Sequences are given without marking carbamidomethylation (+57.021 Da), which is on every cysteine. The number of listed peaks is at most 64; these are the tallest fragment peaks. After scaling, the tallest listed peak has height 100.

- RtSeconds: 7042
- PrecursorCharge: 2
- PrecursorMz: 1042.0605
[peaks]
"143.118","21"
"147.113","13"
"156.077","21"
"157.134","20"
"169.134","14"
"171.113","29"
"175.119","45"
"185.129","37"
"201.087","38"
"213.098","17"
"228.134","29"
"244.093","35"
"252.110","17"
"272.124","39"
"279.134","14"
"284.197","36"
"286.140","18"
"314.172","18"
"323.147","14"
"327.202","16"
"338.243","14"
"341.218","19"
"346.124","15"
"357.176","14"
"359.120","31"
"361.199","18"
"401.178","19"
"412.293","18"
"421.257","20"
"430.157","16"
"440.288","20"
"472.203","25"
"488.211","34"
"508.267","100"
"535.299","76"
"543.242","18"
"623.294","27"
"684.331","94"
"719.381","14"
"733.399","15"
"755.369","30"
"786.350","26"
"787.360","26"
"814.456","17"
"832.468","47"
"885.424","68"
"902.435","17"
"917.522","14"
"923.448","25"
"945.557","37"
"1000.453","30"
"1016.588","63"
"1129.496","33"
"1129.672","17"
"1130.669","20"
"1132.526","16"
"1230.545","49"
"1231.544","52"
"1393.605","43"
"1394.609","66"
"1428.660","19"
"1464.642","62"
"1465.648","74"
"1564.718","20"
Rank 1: GIILGVVEGLTEFAPVSSTGH
P(correct): 99%
Other contenders: none
Intensity explained: 17%; Backbone bonds with an ion: 10 of 20; Cleavage: one end was not made by the enzyme
Identified fragments: y1 at 156.077, y2 at 213.098, y4 at 401.178, y5 at 488.211, y7 at 684.331, y8 at 755.369, y9 at 902.435, y11 at 1132.526, b2 at 171.113, b3 at 284.197, a2 at 143.118

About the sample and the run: Origin (species): Staphylococcus aureus. The digestion used trypsin. Acquisition was done on Q Exactive HF.